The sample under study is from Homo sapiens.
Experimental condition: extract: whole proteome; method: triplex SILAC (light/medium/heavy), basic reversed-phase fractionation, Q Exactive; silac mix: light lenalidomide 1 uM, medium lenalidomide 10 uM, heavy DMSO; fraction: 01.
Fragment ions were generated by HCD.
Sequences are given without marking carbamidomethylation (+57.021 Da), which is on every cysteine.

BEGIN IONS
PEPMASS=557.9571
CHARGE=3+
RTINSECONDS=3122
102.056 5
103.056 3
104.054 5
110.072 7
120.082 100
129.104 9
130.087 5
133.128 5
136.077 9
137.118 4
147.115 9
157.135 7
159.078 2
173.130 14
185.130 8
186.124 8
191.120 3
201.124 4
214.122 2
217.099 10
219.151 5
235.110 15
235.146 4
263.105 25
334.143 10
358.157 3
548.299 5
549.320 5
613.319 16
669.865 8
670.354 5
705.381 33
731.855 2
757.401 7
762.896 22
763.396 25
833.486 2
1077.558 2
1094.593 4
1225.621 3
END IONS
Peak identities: 120.082 (imm F), 705.381 (y6), 263.105 (b2), 763.396 (y13^2 M+1), 762.896 (y13^2), 613.319 (y10^2), 235.110 (a2), 334.143 (b3), 129.104 (y1-18), 147.115 (y1), 669.865 (y11^2), 185.130 (int. AI), 157.135 (int. AI-28), 548.299 (b9^2), 130.087 (y1-17), 104.054 (imm M), 102.056 (imm E), 1094.593 (y9), 201.124 (y2-17), 1225.621 (y10), 833.486 (y7), 1077.558 (b9-18)
Candidates, best first:
- FDAIMNFKKEETAK (confidence 0.99)
Calculated monoisotopic mass: 1670.8338 Da
Precursor mass error: +9.4 ppm
Protein match: Elongation factor 2 (EEF2, P13639)
Observed mass: 1670.849 Da
Order taken from the database: N6-F7, E10-A13